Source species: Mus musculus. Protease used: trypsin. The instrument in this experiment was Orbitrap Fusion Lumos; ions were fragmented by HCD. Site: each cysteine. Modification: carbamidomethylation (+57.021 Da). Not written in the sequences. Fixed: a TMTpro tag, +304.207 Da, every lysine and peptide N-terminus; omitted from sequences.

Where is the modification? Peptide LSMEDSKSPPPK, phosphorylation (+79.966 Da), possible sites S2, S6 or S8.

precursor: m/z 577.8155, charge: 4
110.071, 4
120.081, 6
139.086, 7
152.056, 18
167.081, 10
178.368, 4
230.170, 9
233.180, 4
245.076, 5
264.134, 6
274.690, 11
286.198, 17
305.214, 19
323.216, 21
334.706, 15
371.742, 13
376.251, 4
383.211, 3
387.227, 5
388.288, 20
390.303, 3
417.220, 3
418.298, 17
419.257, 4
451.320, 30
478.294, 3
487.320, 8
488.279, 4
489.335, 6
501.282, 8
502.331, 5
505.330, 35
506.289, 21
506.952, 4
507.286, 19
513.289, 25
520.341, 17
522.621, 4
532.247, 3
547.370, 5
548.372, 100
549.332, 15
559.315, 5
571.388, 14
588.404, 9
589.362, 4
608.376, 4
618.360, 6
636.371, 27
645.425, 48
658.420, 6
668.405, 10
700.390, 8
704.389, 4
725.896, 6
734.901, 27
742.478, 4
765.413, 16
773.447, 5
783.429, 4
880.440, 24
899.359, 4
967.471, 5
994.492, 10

Placement on S8 fits b7 2+ at 700.390 and b6 at 967.471; placement on S6 does not. Checked against b2 at 505.330, b3 at 636.371 and b5 at 880.440: S8 fits, no fit for S2. The modification resides on S8; written in full, LSMEDSKS(+79.97)PPPK.

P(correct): 0.99
Peak annotations: 245.08 (internal ED), 274.69 (y2 2+), 305.21 (cleaved tag), 323.22 (y3 2+), 371.74 (y4 2+), 390.30 (a1), 418.30 (b1), 451.32 (y1), 487.32 (b2-H2O), 502.33 (internal SK-H2O), 505.33 (b2), 520.34 (internal SK), 548.37 (y2), 608.38 (a3), 618.36 (b3-H2O), 636.37 (b3), 645.43 (y3), 700.39 (b7 2+), 734.90 (b8-H3PO4 2+), 742.48 (y4), 765.41 (b4), 783.43 (b9-H3PO4 2+), 880.44 (b5), 967.47 (b6)